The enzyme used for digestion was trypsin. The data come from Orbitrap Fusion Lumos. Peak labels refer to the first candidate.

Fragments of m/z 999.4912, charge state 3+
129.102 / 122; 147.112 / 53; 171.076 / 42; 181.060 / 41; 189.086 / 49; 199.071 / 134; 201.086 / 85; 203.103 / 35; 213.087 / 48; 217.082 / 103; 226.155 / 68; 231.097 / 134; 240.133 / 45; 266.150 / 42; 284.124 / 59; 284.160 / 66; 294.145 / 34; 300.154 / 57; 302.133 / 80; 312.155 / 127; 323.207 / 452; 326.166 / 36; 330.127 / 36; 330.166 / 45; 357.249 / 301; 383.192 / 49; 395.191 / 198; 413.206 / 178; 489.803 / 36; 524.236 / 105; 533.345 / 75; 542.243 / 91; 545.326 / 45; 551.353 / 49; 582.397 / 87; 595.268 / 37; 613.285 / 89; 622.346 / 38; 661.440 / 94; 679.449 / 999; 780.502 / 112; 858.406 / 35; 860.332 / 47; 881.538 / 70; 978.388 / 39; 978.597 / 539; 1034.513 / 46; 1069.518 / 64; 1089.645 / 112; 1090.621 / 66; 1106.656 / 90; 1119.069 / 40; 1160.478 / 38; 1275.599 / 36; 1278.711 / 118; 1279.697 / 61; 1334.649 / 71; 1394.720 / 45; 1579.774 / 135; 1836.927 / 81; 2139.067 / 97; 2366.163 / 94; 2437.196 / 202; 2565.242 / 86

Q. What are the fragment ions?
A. 129.10: y1-18; 147.11: y1; 189.09: a2; 199.07: b2-18; 201.09: int. EA; 203.10: int. TT; 213.09: int. TE-18; 217.08: b2; 226.16: int. PK; 231.10: int. TE; 284.12: int. TEA-18; 300.15: int. AEV; 302.13: int. TEA; 312.16: b3-18; 323.21: int. PPK; 330.13: int. EAE; 330.17: b3; 357.25: y3; 413.21: b4-18; 489.80: y9^2+; 533.35: int. PPKPL; 542.24: b5-18; 582.40: y5; 613.29: b6-18; 679.45: y6; 780.50: y7; 881.54: y8; 978.60: y9; 1069.52: y20^2+; 1106.66: y10; 1119.07: y21^2+; 1278.71: y12; 1579.77: y15; 1836.93: y17; 2366.16: y22; 2437.20: y23

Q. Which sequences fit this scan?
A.
1. ESLTEAEVATEKEGEDGDQPTTPPKPLK (99%)

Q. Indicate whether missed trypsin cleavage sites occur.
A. missed=1; after K12.